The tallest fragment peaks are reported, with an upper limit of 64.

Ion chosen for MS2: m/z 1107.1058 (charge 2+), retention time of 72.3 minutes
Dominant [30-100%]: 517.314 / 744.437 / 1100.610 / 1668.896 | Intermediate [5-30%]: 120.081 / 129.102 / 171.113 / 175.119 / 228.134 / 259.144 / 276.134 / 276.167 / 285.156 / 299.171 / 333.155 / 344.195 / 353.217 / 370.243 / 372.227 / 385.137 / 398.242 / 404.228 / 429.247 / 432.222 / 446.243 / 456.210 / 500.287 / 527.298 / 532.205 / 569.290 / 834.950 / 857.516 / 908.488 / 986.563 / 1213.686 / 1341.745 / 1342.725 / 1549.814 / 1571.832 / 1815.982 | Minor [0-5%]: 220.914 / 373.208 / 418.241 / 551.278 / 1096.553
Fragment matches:
y15	1668.90
y7	744.44
y10	1100.61
y4	517.31
y12	1341.75
internal-GIGA	299.17
y3	404.23
y11	1213.69
y8	857.52
imm(F)	120.08
y4-NH3	500.29
internal-PTEQ	456.21
y9	986.56
y15²⁺	834.95
y16²⁺	908.49
b6-H2O	527.30
y2	276.17
a5	370.24
y14	1571.83
y2-NH3	259.14
internal-GAF	276.13
y1	175.12
internal-PTEQI	569.29
y16	1815.98
a2	129.10
b5	398.24
internal-GI	171.11
internal-IN	228.13
b11-NH3	1096.55
Proposed peptide: VGIGAFPTEQINEIGGLLQTR, 99%
Elemental formula: C98H161N27O31
Calculated mass: 2212.1852 Da
Mass error: +5.4 ppm
Backbone bonds with an ion: 13 of 20
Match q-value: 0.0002
Protein's organism: Homo sapiens

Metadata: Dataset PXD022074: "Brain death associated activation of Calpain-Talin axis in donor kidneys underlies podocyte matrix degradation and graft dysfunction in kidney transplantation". The sample was obtained from Homo sapiens. Conditions of this sample: run type: fraction series; material: kidney cortex biopsy, pooled; fraction: gel slice 14. Proteins were digested with trypsin. The instrument in this experiment was Q Exactive HF.